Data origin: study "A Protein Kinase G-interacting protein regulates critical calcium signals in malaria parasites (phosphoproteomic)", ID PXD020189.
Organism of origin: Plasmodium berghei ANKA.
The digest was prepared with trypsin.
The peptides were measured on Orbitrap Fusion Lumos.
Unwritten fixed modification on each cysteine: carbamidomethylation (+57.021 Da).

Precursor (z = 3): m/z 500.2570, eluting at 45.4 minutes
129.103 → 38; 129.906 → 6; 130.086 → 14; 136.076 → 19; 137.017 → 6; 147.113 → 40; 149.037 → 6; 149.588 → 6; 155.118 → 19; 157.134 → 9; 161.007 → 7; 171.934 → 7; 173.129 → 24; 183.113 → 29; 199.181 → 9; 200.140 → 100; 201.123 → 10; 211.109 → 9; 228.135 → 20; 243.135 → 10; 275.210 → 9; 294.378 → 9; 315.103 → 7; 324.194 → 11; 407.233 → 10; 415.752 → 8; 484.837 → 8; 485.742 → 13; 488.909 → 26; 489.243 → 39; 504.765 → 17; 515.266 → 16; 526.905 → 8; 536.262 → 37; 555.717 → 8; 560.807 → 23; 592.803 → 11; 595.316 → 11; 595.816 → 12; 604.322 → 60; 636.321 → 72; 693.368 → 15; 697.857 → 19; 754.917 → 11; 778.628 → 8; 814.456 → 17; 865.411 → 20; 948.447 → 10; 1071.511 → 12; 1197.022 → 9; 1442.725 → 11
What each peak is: y1-H2O at 129.10, y1-NH3 at 130.09, Y immonium at 136.08, y1 at 147.11, a2 at 200.14, b2-NH3 at 211.11, b2 at 228.14, y3 at 407.23, y7++ at 485.74, y8++ at 536.26, y9-CH4SO++ at 560.81, y9++ at 592.80, y10-CH4SO++ at 604.32, y10++ at 636.32, y8 at 1071.51
Proposed peptide: NLSLTYREDM(+15.99)LK
Estimated confidence: confident, 99%
Mods: oxidation on M10
Elemental formula: C64H107N17O22S
Precursor error: -0.4 ppm
Bond coverage: 6 of 11
Order not fixed by the main ion series: N1-L2, Y6-D9, M10-L11